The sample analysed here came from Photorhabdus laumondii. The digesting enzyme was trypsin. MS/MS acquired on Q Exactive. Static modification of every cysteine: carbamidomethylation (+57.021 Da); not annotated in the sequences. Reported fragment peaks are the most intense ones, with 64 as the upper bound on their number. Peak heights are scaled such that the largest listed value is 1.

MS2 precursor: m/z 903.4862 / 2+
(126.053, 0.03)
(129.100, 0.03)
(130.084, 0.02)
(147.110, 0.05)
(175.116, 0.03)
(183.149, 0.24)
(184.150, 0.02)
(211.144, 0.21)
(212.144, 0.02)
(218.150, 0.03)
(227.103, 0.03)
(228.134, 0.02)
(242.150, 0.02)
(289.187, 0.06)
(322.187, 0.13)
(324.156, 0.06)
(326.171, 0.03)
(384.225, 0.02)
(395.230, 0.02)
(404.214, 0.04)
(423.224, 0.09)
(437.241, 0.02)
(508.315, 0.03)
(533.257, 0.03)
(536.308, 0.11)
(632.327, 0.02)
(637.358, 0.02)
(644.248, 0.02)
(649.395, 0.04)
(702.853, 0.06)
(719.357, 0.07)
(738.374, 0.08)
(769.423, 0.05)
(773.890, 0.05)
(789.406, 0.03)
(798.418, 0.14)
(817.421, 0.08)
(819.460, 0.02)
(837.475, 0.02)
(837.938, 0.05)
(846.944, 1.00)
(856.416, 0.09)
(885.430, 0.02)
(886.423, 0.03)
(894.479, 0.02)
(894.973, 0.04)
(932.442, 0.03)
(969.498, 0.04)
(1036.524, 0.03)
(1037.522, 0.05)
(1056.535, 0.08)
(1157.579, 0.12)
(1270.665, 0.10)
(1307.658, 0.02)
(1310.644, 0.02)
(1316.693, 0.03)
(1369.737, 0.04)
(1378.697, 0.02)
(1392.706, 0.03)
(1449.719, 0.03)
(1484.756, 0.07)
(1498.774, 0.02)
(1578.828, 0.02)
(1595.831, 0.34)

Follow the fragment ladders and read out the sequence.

For precursor m/z 903.4862 and charge 2+: neutral mass 1804.958 Da.

y ions read from the C-terminal end; the starting point is water plus a proton (19.018):
y1 147.110: +128.092 = K
y2 218.150: +71.040 = A
y3 289.187: +71.037 = A
y4 404.214: +115.027 = D
y5 533.257: +129.043 = E
y6 632.327: +99.070 = V
y7 719.357: +87.030 = S
y8 856.416: +137.059 = H
y9 969.498: +113.082 = L/I
y10 1056.535: +87.037 = S
y11 1157.579: +101.044 = T
y12 1270.665: +113.086 = L/I
y13 1369.737: +99.072 = V
y14 1498.774: +129.037 = E
y15 1595.831: +97.057 = P
End of the y ladder to MH+: 210.13 = perhaps L/I + P (order unknown)

b series, N-terminal residue first, counted from a proton (1.007):
b2 211.144: +210.137 = perhaps L/I + P (order unknown)
b4 437.241: +226.097 = perhaps E + P (order unknown)
b5 536.308: +99.067 = V
b6 649.395: +113.087 = L/I
b8 837.475: +188.080 = perhaps G + M, or S + T (order unknown)

The steps fix [210.137]PEVLTSLHSVEDAAK, where a mass stands for residues that they leave open. Any L could be I.

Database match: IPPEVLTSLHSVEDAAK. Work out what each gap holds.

Gap 210.137 -> IP (210.137)
Its calculated mass is 1804.957 Da, and the precursor gives 1804.958.

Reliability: 0.99
Ions assigned: y1 (147.110), y2 (218.150), y3 (289.187), y4 (404.214), y5 (533.257), y6 (632.327), y7 (719.357), y8 (856.416), y9 (969.498), y10 (1056.535), y11 (1157.579), y12 (1270.665), y13 (1369.737), y14 (1498.774), y15 (1595.831), y15 2+ (798.418), y16 2+ (846.944), b2 (211.144), b4 (437.241), b5 (536.308), b6 (649.395), b8 (837.475), b12 2+ (637.358), y1-H2O (129.100), y1-NH3 (130.084), y15-H2O 2+ (789.406), y16-H2O 2+ (837.938), b8-H2O (819.460), a2 (183.149), a5 (508.315), parent-H2O 2+ (894.479), parent-NH3 2+ (894.973), int. PE (227.103), int. PPE (324.156), int. PEV (326.171), int. PPEV (423.224), a2 isotope (184.150), b2 isotope (212.144)